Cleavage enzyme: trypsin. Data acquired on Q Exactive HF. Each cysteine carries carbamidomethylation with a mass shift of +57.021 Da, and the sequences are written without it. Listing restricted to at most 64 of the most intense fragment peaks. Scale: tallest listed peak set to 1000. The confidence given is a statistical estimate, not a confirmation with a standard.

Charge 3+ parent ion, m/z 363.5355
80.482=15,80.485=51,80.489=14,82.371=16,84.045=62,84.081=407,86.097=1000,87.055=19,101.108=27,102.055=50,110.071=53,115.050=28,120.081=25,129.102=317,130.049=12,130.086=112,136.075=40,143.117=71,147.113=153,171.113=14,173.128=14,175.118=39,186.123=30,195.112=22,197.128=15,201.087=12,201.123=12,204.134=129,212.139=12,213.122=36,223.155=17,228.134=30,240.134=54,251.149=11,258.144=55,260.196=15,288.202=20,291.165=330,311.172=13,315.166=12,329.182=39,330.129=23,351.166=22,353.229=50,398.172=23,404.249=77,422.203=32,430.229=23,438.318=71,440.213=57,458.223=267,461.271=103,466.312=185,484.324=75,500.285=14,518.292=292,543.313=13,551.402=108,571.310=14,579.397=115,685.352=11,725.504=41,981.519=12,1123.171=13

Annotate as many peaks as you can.
* 147.113 = y1
* 204.134 = y2
* 291.165 = y3
* 404.249 = y4
* 461.271 = y5
* 518.292 = y6
* 258.144 = b2
* 329.182 = b3
* 458.223 = b4
* 571.310 = b5
* 685.352 = b7
* 129.102 = y1-H2O
* 130.086 = y1-NH3
* 186.123 = y2-H2O
* 500.285 = y6-H2O
* 240.134 = b2-H2O
* 311.172 = b3-H2O
* 440.213 = b4-H2O
* 101.108 = a1
* 430.229 = a4
* 543.313 = a5
* 87.055 = internal GG-CO
* 115.050 = internal GG
* 143.117 = internal IG-CO
* 171.113 = internal IG
* 173.128 = internal LS-CO
* 201.087 = internal EA
* 201.123 = internal LS
* 228.134 = internal IGG
* 315.166 = internal GGLS
* 330.129 = internal EAE
* 84.045 = E-H2O immonium
* 84.081 = K-NH3 immonium
* 86.097 = L/I immonium
* 102.055 = E immonium

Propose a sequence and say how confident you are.
KEAEIGGLSGK
Match confidence: 99%

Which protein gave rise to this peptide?
Paramyosin (A0A3Q0KIP4), residues 1069 to 1079; number of other genes with the same peptide: 3.

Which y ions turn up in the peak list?
y1, y2, y3, y4, y5 and y6.

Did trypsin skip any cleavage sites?
Yes: after K1 (1 in all).